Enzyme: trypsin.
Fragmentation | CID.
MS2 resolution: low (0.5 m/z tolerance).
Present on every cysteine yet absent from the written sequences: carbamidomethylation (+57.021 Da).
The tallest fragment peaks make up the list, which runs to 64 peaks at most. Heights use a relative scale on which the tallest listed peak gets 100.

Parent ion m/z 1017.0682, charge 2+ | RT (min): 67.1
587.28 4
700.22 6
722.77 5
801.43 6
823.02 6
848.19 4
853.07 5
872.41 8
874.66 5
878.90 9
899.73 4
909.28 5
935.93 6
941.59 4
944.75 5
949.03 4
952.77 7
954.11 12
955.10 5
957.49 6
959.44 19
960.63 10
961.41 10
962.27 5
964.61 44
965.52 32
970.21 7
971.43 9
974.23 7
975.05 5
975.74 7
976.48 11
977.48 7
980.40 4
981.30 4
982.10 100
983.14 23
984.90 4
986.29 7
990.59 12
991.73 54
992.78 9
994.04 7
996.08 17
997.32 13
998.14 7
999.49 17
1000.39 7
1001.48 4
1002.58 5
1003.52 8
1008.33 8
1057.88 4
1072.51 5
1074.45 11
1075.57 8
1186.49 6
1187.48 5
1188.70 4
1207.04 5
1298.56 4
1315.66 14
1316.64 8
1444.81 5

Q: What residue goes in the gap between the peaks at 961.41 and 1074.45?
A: The spacing comes out at 113.04. That corresponds to leucine or isoleucine (L/I), residue mass 113.08.

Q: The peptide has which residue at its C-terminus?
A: Lysine [K].

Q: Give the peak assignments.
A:
ion	m/z
y5	587.28
y7	801.43
y8	872.41
y16 2+	878.90
y9	959.44
y9 isotope	960.63
b8	961.41
b8 isotope	962.27
y10	1072.51
b9	1074.45
b9 isotope	1075.57
y11	1186.49
y11 isotope	1187.48
y12-NH3	1298.56
y12	1315.66
y12 isotope	1316.64

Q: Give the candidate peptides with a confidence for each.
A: YLLAEKENLSATLQQLAK, confident, 99%

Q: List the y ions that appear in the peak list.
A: y5, y7, y8, y9, y10, y11, y12 and y16.